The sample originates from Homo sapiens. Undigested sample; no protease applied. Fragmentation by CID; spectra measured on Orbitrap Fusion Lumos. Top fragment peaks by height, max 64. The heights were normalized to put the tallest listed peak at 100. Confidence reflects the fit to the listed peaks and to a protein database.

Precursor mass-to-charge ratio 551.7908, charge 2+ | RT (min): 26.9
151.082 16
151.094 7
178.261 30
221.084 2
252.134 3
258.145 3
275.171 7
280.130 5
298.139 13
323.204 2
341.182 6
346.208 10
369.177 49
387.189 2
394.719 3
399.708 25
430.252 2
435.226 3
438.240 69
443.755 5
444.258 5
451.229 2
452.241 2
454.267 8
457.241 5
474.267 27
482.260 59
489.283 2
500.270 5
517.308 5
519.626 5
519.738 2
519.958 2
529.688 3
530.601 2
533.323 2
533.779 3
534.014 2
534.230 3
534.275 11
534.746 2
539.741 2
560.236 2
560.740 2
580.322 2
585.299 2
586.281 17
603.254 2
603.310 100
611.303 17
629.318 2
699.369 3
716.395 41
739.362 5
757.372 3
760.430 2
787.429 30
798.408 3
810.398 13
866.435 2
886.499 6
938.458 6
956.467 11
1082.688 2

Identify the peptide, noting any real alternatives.
ESVALEQAQK
How sure: confident, 99%

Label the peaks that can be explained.
y(2)-NH3 258.145
y(2) 275.171
b(3)-H2O 298.139
y(3) 346.208
b(4)-H2O 369.177
b(4) 387.189
y(8)^2+ 443.755
y(8)^2+ isotope 444.258
y(4)-NH3 457.241
y(4) 474.267
b(5)-H2O 482.260
b(5) 500.270
y(5)-H2O 585.299
y(5)-NH3 586.281
y(5) 603.310
b(6)-H2O 611.303
b(6) 629.318
y(6)-NH3 699.369
y(6) 716.395
b(7)-H2O 739.362
b(7) 757.372
y(7) 787.429
b(8)-H2O 810.398
y(8) 886.499
b(9)-H2O 938.458
b(9) 956.467

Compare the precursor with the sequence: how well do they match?
The error is +0.4 ppm relative to the theoretical m/z of 551.7906.